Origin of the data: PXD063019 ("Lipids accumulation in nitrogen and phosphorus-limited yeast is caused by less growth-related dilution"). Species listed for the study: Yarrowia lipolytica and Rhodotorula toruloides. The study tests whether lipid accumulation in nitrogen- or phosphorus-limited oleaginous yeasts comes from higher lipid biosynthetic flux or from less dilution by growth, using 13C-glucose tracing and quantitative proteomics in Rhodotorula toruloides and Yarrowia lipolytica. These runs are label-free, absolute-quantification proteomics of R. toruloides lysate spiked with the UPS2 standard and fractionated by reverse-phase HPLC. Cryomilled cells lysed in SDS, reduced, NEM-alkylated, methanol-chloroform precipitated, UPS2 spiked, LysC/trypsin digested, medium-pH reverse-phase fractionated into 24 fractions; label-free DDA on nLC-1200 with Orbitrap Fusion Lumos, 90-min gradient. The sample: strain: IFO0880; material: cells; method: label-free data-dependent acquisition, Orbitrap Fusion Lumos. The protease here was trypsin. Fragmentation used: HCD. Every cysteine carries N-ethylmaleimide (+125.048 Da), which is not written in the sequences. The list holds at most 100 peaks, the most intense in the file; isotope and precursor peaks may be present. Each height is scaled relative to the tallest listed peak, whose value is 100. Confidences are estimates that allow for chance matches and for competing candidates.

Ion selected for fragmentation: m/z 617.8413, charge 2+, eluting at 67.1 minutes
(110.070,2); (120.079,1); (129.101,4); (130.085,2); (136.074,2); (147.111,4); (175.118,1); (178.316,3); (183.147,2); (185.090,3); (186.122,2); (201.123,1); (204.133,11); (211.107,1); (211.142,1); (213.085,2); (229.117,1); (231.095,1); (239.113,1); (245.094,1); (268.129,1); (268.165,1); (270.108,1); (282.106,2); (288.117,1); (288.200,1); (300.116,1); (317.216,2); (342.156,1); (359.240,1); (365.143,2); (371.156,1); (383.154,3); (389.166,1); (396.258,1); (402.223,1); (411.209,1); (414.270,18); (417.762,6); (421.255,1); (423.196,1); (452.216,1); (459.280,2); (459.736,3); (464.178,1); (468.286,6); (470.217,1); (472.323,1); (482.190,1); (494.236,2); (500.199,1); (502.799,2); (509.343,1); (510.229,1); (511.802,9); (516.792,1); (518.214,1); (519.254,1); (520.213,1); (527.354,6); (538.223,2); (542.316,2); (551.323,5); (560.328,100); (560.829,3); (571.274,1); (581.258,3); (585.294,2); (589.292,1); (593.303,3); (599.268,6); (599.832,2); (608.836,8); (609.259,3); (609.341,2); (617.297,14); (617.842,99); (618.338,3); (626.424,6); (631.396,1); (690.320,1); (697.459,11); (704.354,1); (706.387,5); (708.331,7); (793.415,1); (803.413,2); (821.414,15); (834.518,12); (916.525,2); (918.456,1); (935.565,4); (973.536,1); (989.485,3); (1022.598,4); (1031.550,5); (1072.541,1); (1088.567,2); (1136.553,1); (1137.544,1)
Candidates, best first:
- DPSTHAVLPLGK	0.99
Modified residues: none; Precursor mass error: -3.0 ppm; Share of listed intensity explained: 83%; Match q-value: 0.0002; Cleavage: one end was not made by the enzyme; Order not shown by the fragments: none
Labelled peaks: {"110.070": "imm(H)", "129.101": "y1-H2O", "130.085": "y1-NH3", "147.111": "y1", "183.147": "internal-LP-CO", "185.090": "a2", "186.122": "y2-H2O", "204.133": "y2", "211.142": "internal-LP", "213.085": "b2", "239.113": "internal-TH", "268.165": "internal-PLG", "282.106": "b3-H2O", "300.116": "b3", "317.216": "y3", "383.154": "b4-H2O", "396.258": "y4-H2O", "411.209": "b8++", "414.270": "y4", "417.762": "y8++", "421.255": "internal-HAVL", "423.196": "internal-PSTH", "459.280": "y9-H2O++", "459.736": "b9++", "468.286": "y9++", "494.236": "internal-PSTHA", "502.799": "y10-H2O++", "510.229": "a5", "511.802": "y10++", "520.213": "b5-H2O", "527.354": "y5", "538.223": "b5", "551.323": "y11-H2O++", "560.328": "y11++", "560.829": "y11++ M+1", "593.303": "internal-PSTHAV", "608.836": "parent-H2O++", "609.259": "b6", "609.341": "parent-H2O++ M+1", "617.842": "parent++", "618.338": "parent++ M+1", "626.424": "y6", "690.320": "b7-H2O", "697.459": "y7", "708.331": "b7", "793.415": "a8", "821.414": "b8", "834.518": "y8", "935.565": "y9", "1022.598": "y10", "1031.550": "b10", "1088.567": "b11"}